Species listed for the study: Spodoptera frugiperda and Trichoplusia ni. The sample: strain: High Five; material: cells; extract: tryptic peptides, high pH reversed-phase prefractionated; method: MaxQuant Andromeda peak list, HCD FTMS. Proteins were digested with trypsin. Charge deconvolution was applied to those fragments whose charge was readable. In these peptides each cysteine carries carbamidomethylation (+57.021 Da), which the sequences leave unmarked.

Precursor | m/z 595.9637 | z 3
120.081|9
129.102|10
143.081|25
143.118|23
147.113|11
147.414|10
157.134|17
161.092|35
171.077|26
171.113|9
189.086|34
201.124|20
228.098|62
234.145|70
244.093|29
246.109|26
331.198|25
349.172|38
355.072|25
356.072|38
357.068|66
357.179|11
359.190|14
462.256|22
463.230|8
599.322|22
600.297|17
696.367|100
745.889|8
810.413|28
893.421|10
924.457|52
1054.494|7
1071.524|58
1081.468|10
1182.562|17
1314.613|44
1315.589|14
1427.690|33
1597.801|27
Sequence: STGLLDQFNNPHIDSK, near certain, 99%
PTMs: none; Molecular formula: C77H120N22O27; Monoisotopic mass: 1784.8693 Da; Explained intensity: 78%; Bond coverage: 14 of 15; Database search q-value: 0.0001; Measured neutral mass: 1784.869 Da; Stretches of unproven order: S1-T2
Assignments: 696.367: y6, 234.145: y2, 228.098: b3-H2O, 1071.524: y9, 924.457: y8, 1314.613: y11, 349.172: y3, 161.092: a2, 189.086: b2, 1427.690: y12, 244.093: int. DQ, 810.413: y7, 1597.801: y14, 246.109: b3, 171.077: b2-H2O, 331.198: a4, 143.118: int. GL-CO, 462.256: y4, 599.322: y5, 1182.562: y10-NH3, 600.297: y10²⁺, 359.190: b4, 357.179: int. LDQ, 147.113: y1, 129.102: y1-H2O, 120.081: immonium F, 171.113: int. GL, 463.230: int. PHID, 1054.494: y9-NH3